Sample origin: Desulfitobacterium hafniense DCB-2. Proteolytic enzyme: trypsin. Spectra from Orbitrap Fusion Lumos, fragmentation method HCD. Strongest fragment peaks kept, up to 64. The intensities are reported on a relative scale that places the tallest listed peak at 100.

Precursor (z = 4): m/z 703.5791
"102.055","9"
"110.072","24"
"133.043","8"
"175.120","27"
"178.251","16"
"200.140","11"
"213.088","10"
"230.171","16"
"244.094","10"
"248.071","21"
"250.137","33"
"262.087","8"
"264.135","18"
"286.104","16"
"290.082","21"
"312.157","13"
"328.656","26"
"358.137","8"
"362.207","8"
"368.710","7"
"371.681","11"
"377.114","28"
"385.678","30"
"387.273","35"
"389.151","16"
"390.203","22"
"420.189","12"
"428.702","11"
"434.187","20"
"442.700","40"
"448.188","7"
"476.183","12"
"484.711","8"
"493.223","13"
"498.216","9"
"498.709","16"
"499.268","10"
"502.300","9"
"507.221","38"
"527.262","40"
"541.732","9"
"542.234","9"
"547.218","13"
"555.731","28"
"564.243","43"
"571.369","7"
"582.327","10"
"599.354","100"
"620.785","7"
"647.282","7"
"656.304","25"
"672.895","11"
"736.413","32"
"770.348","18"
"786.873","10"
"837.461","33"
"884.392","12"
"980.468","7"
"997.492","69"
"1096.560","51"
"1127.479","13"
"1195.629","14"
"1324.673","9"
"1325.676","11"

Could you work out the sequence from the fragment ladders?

Charge 4+ and m/z 703.5791 put the neutral mass of the precursor at 2810.287 Da.

y series, C-terminal end first, starting from the mass of water plus a proton (19.018):
y1 175.120: +156.102 = R
y3 387.273: +212.153 = a gap, perhaps L/I + V
y4 502.300: +115.027 = D
y5 599.354: +97.054 = P
y6 736.413: +137.059 = H
y7 837.461: +101.048 = T
y8 997.492: +160.031 = C(+57.02)
y9 1096.560: +99.068 = V
y10 1195.629: +99.069 = V
y11 1324.673: +129.044 = E
From the last y ion up to MH+: 1486.62 = residues left unassigned

b ions: N-terminus first, starting mass one proton (1.007):
b1 390.203: +389.196 = C(+57.02) with the terminal +229.16
b2 527.262: +137.059 = H
b3 656.304: +129.042 = E
b4 770.348: +114.044 = N
b5 884.392: +114.044 = N
b7 1127.479: +243.087 = a gap, perhaps D + Q, or E + N, or G + W

From b 1127.479, y 1324.673 and the neutral mass: 360.15 = residues left unassigned

These steps get as far as [+229.1629]-C[+57.0215]HENN(243.087 Da)(360.15 Da)EVVC[+57.0215]THPD(212.153 Da)R, leaving the gaps open.

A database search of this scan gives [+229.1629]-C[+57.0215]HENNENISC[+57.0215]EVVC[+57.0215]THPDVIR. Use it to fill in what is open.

- EN: calculated 243.086, observed 243.087
- ISC[+57.0215]: calculated 360.147, observed 360.15
- VI: calculated 212.152, observed 212.153
Whole peptide: calculated 2810.274 Da, measured 2810.287.

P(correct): 0.99
Fragment matches:
y5+: 599.354
y8+: 997.492
y9+: 1096.560
b7++: 564.243
b5++: 442.700
b2+: 527.262
b6++: 507.221
y3+: 387.273
y7+: 837.461
y6+: 736.413
b4++: 385.678
internal SC[+57.0215]E: 377.114
b7-NH3++: 555.731
y1+: 175.120
b3++: 328.656
b3+: 656.304
immonium H: 110.072
b1+: 390.203
internal SC[+57.0215]: 248.071
internal C[+57.0215]E: 290.082
b5-NH3++: 434.187
b4+: 770.348
b2++: 264.135
b6-NH3++: 498.709
internal C[+57.0215]EV: 389.151
intact tag: 230.171
y10+: 1195.629
internal PDV: 312.157
b7+: 1127.479
internal SC[+57.0215]EV: 476.183
b5+: 884.392
y11+ iso1: 1325.676
internal EN: 244.094
a2+: 499.268
internal PD: 213.088
y5-NH3+: 582.327
y4+: 502.300
b6-H2O++: 498.216
immonium E: 102.055
y11+: 1324.673
immonium C(cam): 133.043
internal C[+57.0215]T: 262.087
a1+: 362.207
internal ENN: 358.137
b8++: 620.785
y8-NH3+: 980.468
y6++: 368.710